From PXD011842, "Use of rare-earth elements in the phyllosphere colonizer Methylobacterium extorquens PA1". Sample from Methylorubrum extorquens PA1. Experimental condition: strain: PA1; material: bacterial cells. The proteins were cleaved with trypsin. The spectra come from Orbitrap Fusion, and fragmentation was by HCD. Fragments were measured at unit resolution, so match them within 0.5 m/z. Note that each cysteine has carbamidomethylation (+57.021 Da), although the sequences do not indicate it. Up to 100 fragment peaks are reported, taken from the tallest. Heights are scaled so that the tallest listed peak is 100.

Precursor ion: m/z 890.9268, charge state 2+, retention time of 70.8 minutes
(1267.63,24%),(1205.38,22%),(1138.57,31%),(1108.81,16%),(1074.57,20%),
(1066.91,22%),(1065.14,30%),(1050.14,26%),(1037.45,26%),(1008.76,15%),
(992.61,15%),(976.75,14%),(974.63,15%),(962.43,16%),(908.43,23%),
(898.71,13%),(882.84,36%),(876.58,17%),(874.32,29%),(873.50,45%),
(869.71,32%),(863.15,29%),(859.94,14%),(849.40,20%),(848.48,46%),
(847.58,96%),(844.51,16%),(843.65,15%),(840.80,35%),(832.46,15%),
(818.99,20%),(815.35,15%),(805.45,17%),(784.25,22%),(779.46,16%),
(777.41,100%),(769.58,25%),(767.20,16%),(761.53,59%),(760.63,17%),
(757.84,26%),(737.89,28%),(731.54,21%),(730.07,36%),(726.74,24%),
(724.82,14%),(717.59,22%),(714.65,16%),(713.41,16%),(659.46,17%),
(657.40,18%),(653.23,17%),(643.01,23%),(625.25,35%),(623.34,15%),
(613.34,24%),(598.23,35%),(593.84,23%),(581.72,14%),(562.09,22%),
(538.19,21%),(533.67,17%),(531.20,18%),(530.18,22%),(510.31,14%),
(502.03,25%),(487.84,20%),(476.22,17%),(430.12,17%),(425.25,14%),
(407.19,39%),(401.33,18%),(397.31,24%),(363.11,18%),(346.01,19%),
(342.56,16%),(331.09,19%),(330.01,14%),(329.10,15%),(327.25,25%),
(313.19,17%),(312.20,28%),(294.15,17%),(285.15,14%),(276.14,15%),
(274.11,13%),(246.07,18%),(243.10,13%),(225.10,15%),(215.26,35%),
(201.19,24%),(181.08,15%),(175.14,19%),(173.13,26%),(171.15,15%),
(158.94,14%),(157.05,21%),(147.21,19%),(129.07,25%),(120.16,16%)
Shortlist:
  EISIAETEMPGLM(ox)STR (moderate)
  EISIAETEM(ox)PGLMSTR (very weak)
From protein: Adenosylhomocysteinase (ahcY, A9VYP7)
Protein positions: 21-36
Taxon: Methylorubrum extorquens
Peak assignments (top candidate): 157.05 [y1-H2O], 175.14 [y1], 215.26 [a2], 225.10 [b2-H2O], 243.10 [b2], 276.14 [y2], 312.20 [b3-H2O], 363.11 [y3], 425.25 [b4-H2O], 510.31 [y4], 623.34 [y5], 625.25 [b6-H2O], 777.41 [y7], 873.50 [b8], 874.32 [b8 iso1], 882.84 [precursor-NH3++], 908.43 [y8], 1037.45 [y9], 1138.57 [y10], 1267.63 [y11]